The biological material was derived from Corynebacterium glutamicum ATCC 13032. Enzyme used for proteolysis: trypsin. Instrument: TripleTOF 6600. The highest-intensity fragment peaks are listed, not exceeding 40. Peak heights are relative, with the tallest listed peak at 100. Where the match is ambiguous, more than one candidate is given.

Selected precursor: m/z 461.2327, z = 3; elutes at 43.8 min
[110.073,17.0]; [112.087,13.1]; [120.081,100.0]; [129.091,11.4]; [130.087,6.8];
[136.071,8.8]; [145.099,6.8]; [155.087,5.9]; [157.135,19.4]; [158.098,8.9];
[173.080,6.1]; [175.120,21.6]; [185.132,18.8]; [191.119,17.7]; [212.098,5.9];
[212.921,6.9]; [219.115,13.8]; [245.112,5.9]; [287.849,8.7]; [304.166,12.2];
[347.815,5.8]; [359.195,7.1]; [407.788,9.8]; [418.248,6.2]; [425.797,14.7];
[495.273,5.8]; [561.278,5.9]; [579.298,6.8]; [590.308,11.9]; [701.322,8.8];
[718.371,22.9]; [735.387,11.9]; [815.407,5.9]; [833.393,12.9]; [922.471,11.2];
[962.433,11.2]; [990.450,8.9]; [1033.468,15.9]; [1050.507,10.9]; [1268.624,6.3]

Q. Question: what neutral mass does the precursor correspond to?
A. 1380.676 Da [(m/z − 1.00728) × 3].

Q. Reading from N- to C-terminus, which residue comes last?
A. Arginine (R).

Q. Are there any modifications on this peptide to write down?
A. Negative.

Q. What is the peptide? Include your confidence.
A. LAFAEDQFRER
Conf.: almost certain

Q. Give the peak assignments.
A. 120.081 (imm. F), 718.371 (y5-NH3), 175.120 (y1), 157.135 (a2), 185.132 (b2), 191.119 (AF-CO internal), 1033.468 (y8-NH3), 219.115 (AF internal), 112.087 (imm. R-NH3), 833.393 (y6-NH3), 304.166 (y2), 735.387 (y5), 590.308 (y4-NH3), 962.433 (y7-NH3), 1050.507 (y8), 359.195 (y5-H2O(2+)), 1268.624 (y10)

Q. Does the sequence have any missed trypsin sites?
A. The chain stayed uncut after R9, which makes 1.